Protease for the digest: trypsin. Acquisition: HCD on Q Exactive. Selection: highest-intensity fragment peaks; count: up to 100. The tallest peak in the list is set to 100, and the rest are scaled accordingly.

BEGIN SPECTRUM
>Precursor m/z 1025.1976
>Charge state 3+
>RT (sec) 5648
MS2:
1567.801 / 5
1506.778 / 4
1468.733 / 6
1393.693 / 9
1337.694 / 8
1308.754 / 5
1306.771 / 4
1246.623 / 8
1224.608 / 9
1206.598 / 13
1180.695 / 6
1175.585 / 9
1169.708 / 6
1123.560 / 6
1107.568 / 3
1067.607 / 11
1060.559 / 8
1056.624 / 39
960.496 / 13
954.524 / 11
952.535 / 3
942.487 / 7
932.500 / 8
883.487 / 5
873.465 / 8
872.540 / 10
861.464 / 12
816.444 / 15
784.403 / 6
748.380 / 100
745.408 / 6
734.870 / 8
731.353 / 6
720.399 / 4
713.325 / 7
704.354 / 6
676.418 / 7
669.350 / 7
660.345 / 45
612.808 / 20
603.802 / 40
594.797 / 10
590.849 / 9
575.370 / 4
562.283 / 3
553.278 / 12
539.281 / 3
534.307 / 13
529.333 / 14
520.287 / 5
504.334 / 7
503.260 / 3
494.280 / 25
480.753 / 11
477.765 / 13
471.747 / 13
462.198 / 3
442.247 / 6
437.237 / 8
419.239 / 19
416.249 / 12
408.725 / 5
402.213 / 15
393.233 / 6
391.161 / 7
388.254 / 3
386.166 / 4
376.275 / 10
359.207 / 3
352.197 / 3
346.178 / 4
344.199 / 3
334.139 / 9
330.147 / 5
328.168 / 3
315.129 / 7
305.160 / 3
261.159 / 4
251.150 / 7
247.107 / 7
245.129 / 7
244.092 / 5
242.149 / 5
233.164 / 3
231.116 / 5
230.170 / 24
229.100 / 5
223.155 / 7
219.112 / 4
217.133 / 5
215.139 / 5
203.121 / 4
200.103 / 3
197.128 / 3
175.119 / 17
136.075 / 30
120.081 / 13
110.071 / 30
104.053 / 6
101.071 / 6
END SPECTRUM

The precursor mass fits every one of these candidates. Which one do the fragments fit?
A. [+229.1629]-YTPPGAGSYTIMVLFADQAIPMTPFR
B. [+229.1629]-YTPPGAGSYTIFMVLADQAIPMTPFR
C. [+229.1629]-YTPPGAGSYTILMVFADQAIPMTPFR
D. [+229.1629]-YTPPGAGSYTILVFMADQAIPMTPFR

[+229.1629]-YTPPGAGSYTIMVLFADQAIPMTPFR, candidate A. Ion matches (b and y): 22 for A, 18 for B, 19 for C and 18 for D.

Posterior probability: 0.99
Fragment matches:
748.38: y6
136.08: Imm-Y
494.28: b2
230.17: tag ion
419.24: y3
175.12: y1
402.21: y3-NH3
816.44: b6
960.50: b8
1206.60: b10-H2O
120.08: Imm-F
861.46: y7
334.14: int FAD
1224.61: b10
1393.69: y12
1175.59: y10
873.47: b7
1060.56: y9
1246.62: y11
1337.69: b11
932.50: y8
245.13: int PF
315.13: int ADQ
942.49: b8-H2O
104.05: Imm-M
1468.73: b12
393.23: b1
731.35: y6-NH3
101.07: Imm-Q
745.41: b5
1123.56: b9
520.29: y4
217.13: int PF-CO
244.09: int DQ
330.15: int PMT
229.10: int PM
215.14: int TI
231.12: int MV
1567.80: b13
261.16: int LF
1506.78: y13
219.11: int FA
346.18: int TIM
386.17: int ADQA
203.12: int MV-CO
200.10: int QA
344.20: int IMV
197.13: int TI-H2O
305.16: y2-NH3
503.26: y4-NH3
462.20: int FADQ
233.16: int LF-CO
328.17: int TIM-H2O
Probable second peptide in the scan: [+229.1629]-WLPAGEALLQMITIHLPSPVTAQK[+229.1629] (3+), giving y1 376.28, y2 504.33, b2 529.33, y3 575.37, y4 676.42, y6 872.54, b6 883.49, b7 954.52, y8 1056.62, b8 1067.61, y9 1169.71, b9 1180.70, y10 1306.77, b10 1308.75